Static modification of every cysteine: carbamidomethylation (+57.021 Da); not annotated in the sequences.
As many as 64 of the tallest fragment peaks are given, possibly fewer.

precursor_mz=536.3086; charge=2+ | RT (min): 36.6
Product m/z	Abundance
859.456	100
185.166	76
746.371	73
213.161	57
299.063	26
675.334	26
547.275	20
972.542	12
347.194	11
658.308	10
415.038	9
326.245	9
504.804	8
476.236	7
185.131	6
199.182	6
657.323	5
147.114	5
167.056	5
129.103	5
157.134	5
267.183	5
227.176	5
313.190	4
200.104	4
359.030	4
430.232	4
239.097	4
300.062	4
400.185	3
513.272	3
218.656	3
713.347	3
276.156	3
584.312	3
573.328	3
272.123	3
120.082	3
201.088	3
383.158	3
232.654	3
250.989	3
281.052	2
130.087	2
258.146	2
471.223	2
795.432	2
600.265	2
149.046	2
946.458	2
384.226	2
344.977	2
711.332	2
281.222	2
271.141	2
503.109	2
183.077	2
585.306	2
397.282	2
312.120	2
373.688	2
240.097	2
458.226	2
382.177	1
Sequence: VLLAQAEAEK
Estimated probability: 99%
Also possible: none found
Formula: C47H82N12O16 | Mass error: +5.1 ppm | Protein: Flotillin-2 (FLOT2, Q14254) | Precursor neutral mass: 1070.603 Da
Ions assigned: {"859.456": "y8", "185.166": "a2", "746.371": "y7", "213.161": "b2", "675.334": "y6", "547.275": "y5", "972.542": "y9", "347.194": "y3", "658.308": "y6-NH3", "326.245": "b3", "476.236": "y4", "185.131": "internal LA", "199.182": "internal LL-CO", "657.323": "y6-H2O", "147.114": "y1", "129.103": "y1-H2O", "157.134": "internal LA-CO", "227.176": "internal LL", "313.190": "internal LAQ", "200.104": "internal AQ", "430.232": "y8²⁺", "400.185": "internal AQAE", "276.156": "y2", "272.123": "internal AEA", "201.088": "internal AE", "130.087": "y1-NH3", "258.146": "y2-H2O", "384.226": "internal LAQA", "271.141": "internal AQA", "183.077": "internal AE-H2O", "397.282": "b4", "373.688": "y7²⁺", "458.226": "y4-H2O"}

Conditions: The sample was prepared from Homo sapiens. The method of fragmentation was HCD.